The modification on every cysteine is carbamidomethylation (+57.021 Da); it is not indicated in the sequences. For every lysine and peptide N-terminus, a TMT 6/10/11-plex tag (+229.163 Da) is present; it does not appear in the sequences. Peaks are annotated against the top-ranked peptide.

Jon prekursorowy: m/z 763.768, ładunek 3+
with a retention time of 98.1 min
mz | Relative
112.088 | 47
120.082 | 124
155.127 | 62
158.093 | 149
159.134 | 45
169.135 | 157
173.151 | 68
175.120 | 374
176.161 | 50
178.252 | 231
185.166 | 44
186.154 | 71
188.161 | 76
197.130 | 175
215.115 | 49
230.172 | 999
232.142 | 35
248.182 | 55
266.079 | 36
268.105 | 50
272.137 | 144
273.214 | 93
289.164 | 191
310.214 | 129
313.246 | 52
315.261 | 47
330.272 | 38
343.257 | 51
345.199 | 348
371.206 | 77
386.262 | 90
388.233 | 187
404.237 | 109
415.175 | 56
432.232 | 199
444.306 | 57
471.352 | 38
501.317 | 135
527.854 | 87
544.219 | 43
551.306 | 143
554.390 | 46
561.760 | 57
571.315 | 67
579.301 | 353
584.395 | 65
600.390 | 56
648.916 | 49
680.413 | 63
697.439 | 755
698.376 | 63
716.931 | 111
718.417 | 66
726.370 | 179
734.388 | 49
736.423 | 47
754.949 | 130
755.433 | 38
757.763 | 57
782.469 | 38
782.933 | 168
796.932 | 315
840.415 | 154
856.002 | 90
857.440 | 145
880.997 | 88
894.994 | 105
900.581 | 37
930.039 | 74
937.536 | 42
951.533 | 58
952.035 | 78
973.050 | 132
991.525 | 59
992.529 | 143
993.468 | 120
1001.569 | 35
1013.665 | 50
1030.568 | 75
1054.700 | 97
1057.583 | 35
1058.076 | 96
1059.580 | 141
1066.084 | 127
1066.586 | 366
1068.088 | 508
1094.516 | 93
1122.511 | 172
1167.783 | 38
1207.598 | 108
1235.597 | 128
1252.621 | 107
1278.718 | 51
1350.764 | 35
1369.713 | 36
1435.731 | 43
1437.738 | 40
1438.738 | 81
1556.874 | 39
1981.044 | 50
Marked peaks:
175.120	y1
232.142	y2
289.164	y3
388.233	y4
501.317	y5
600.390	y6
697.439	y7
1054.700	y8
527.854	y8 2+
1167.783	y9
584.395	y9 2+
648.916	y10 2+
782.469	y12 2+
856.002	y13 2+
973.050	y15 2+
345.199	b1
432.232	b2
579.301	b3
726.370	b4
840.415	b5
993.468	b6
1122.511	b7
561.760	b7 2+
1235.597	b8
796.932	b9 2+
894.994	b11 2+
951.533	b12 2+
158.093	y1-NH3
215.115	y2-NH3
272.137	y3-NH3
371.206	y4-NH3
680.413	y7-NH3
716.931	y11-NH3 2+
404.237	a2
551.306	a3
698.376	a4
1094.516	a7
1207.598	a8
757.763	p-H2O 3+
169.135	int PV-CO
197.130	int PV
268.105	int NH(ox)
310.214	int PVI
415.175	int FNH(ox)
471.352	int IK
544.219	int FNH(ox)E
554.390	int KPV
112.088	imm(R-NH3)
120.082	imm(F)
230.172	whole tag
952.035	b12 2+ M+1
Sequences that fit:
#1 DSFFNH(ox)EIKPVIVGGR (90%)
Elemental formula: C99[13C]8H167N25[15N]2O28
Share of listed intensity explained: 64%
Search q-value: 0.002
Source protein: Pyruvate:ferredoxin oxidoreductase (Dhaf_0054, B8FY18)
Position in protein: 345-360
Organism: Desulfitobacterium hafniense
Observed mass: 2288.282 Da

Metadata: Organism: Desulfitobacterium hafniense DCB-2. Sample details: strain: DCB-2; material: cells; extract: OFF-Gel peptide fraction; fraction: 07. Enzyme used for proteolysis: trypsin. Instrument: Orbitrap Fusion Lumos, HCD.